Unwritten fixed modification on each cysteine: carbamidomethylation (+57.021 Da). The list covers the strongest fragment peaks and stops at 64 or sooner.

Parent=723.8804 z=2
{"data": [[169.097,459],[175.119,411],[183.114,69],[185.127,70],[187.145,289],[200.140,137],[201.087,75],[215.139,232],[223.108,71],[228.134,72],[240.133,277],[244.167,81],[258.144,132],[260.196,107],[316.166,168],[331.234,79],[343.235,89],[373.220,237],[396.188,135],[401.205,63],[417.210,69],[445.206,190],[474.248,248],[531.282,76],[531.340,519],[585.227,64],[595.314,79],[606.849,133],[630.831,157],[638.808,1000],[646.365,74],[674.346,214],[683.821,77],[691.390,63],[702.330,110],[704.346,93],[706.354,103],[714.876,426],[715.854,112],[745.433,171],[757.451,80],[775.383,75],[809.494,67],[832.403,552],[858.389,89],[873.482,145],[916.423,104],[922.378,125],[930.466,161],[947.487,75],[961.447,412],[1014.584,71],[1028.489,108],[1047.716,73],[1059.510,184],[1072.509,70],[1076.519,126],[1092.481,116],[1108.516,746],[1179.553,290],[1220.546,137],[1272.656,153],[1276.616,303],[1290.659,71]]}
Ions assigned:
m/z 169.097: b2-H2O
m/z 175.119: y1
m/z 240.133: b3-H2O
m/z 258.144: b3
m/z 373.220: y6++
m/z 401.205: int(SALE)
m/z 474.248: y8++
m/z 531.340: y4
m/z 595.314: y10++
m/z 630.831: y11++
m/z 646.365: y5
m/z 674.346: y12++
m/z 702.330: b7
m/z 714.876: parent-H2O++
m/z 745.433: y6
m/z 916.423: b9
m/z 930.466: y8-NH3
m/z 947.487: y8
m/z 1059.510: y9-NH3
m/z 1272.656: b12
First choice: VSALESDVDSLRR
Confidence: secure
Elemental formula: C59H103N19O23 | Monoisotopic mass: 1445.7474 Da | Mass error: -0.8 ppm | Explained intensity: 37% | Bonds covered: 8 of 12 | Taxon: Aquifex aeolicus | Measured neutral mass: 1445.746 Da

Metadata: This sample is of Aquifex aeolicus origin. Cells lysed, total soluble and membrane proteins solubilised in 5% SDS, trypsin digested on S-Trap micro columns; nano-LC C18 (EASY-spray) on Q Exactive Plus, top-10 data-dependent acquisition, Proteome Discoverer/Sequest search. Recorded for this sample: strain: VF5; material: cells; medium: SME mineral medium with thiosulfate under H2/CO2; time: late exponential phase; extract: total protein extract (5% SDS), S-Trap digestion. Digestion: trypsin. Fragmentation = HCD.